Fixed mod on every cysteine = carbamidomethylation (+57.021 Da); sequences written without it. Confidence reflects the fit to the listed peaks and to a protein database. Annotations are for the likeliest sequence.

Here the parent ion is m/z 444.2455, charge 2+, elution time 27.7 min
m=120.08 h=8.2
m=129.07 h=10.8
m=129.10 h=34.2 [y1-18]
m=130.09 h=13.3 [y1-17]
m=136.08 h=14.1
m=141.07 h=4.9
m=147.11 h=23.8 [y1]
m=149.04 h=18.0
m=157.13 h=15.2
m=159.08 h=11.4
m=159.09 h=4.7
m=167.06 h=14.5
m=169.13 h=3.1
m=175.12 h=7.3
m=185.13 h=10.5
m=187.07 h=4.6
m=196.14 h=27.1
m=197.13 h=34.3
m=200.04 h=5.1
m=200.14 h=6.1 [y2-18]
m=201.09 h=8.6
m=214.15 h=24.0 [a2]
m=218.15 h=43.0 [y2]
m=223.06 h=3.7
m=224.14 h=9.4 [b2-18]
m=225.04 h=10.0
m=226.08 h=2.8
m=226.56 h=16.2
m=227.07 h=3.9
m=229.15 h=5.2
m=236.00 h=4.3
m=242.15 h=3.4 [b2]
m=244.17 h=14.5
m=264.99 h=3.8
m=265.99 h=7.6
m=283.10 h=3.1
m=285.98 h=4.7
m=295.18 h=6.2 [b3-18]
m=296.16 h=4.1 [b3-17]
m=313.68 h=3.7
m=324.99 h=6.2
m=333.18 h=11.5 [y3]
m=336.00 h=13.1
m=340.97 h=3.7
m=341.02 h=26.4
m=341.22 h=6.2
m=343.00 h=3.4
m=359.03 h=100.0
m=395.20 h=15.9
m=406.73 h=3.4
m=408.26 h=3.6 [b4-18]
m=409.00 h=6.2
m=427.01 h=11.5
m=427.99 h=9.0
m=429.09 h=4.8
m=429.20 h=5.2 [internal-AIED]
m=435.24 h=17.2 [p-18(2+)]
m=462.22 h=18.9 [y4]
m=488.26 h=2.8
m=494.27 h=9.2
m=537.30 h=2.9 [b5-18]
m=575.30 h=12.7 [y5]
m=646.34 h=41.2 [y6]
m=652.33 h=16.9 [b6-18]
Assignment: QLAIEDAK
Est. probability: 0.45
Also possible: QALIEDAK (confidence 0.30); something unlisted (confidence 0.25)
The peaks leave doubt about the order of one residue pair.

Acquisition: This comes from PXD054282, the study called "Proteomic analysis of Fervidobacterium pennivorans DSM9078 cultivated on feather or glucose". Sample from Fervidobacterium pennivorans DSM 9078. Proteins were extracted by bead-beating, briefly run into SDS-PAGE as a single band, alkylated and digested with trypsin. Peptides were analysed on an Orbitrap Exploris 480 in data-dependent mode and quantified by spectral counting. Conditions of this sample: strain: DSM 9078; genome: CP003260. Protease for the digest: trypsin. For these measurements the instrument was Orbitrap Exploris 480.